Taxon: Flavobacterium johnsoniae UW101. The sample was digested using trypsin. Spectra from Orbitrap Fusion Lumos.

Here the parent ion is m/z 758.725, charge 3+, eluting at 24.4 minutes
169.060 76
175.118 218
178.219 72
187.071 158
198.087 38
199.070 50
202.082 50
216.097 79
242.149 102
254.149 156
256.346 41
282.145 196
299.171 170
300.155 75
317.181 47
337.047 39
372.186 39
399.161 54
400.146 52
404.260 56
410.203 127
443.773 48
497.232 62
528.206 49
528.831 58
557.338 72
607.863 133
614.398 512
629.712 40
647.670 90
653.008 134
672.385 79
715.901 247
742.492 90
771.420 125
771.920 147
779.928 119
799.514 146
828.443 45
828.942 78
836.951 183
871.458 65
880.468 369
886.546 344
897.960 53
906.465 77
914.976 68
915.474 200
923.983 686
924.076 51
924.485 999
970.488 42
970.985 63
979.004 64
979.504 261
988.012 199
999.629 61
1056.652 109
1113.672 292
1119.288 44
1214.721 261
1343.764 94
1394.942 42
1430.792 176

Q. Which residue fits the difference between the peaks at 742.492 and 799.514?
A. The interval measures 57.022 and matches glycine (G), residue mass 57.021.

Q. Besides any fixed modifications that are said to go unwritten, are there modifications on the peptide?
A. No, none to report.

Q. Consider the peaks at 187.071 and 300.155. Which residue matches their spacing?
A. The difference is 113.084, which corresponds to leucine or isoleucine (L/I), residue mass 113.084.

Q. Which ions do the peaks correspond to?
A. 175.118: y1 +R | 404.260: y3 +TK | 614.398: y5 +PL | 742.492: y6 +K | 799.514: y7 +G | 886.546: y8 +S | 443.773: y8 2+ | 999.629: y9 +L | 1056.652: y10 +G | 528.831: y10 2+ | 1113.672: y11 +G | 557.338: y11 2+ | 1214.721: y12 +T | 607.863: y12 2+ | 1343.764: y13 +E | 672.385: y13 2+ | 1430.792: y14 +S | 715.901: y14 2+ | 779.928: y15 2+ +Q | 836.951: y16 2+ +N | 880.468: y17 2+ +S | 923.983: y18 2+ +S | 988.012: y19 2+ +Q | 187.071: b2 +EG | 300.155: b3 +L | 771.420: y15-NH3 2+ | 828.443: y16-NH3 2+ | 871.458: y17-H2O 2+ | 914.976: y18-H2O 2+ | 915.474: y18-NH3 2+ | 979.004: y19-H2O 2+ | 979.504: y19-NH3 2+ | 169.060: b2-H2O | 282.145: b3-H2O | 410.203: b4-H2O | 497.232: b5-H2O | 198.087: internal-QS-H2O | 202.082: internal-SN | 216.097: internal-QS | 242.149: internal-LQ | 299.171: internal-GLQ | 771.920: y15-NH3 2+ isotope | 828.942: y16-NH3 2+ isotope | 924.485: y18 2+ isotope

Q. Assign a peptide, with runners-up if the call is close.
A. EGLQSSNQSETGGLSGKPLTKR (99%)

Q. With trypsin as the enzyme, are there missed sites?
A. 1, namely after K21.

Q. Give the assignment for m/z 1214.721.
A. Identity of m/z 1214.721: y12 - the last 12 residues (TGGLSGKPLTKR), charge 1+.